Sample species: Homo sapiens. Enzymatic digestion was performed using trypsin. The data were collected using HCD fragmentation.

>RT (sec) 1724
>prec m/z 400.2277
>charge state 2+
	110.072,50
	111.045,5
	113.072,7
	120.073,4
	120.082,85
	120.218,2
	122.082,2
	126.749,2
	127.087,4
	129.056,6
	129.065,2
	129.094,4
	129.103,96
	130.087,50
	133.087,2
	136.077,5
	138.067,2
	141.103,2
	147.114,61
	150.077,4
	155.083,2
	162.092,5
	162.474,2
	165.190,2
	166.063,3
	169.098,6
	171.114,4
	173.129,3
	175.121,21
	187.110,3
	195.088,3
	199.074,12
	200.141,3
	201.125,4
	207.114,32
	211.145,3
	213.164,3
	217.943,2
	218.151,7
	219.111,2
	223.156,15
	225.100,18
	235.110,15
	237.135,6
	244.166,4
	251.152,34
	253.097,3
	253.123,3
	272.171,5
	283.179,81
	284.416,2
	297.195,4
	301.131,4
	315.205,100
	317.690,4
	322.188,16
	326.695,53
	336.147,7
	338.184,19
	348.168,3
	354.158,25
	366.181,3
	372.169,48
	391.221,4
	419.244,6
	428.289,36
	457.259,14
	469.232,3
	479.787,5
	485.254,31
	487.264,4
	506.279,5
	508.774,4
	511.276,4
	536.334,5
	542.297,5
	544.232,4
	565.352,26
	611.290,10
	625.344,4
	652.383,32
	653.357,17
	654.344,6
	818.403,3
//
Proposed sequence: FSHLPAK
Confidence: probable, 95%
Calculated monoisotopic mass: 798.4388 Da; Precursor mass error: +2.5 ppm; Measured neutral mass: 798.441 Da; Residues whose order the peaks leave open: none
Matched peaks:
- imm. H, 110.07
- imm. F, 120.08
- y(1)-18, 129.10
- y(1)-17, 130.09
- internal PA-28, 141.10
- y(1), 147.11
- internal PA, 169.10
- y(2)-18, 200.14
- y(2)-17, 201.13
- a(2), 207.11
- internal LP, 211.15
- y(2), 218.15
- internal HL-28, 223.16
- internal SH, 225.10
- b(2), 235.11
- internal HL, 251.15
- y(5)^2+, 283.18
- y(3)-18, 297.20
- y(3), 315.21
- y(6)-18^2+, 317.69
- y(6)^2+, 326.70
- internal SHL, 338.18
- b(3)-18, 354.16
- b(3), 372.17
- parent-18^2+, 391.22
- internal HLPA, 419.24
- y(4), 428.29
- a(4), 457.26
- b(4), 485.25
- y(5), 565.35
- y(6), 652.38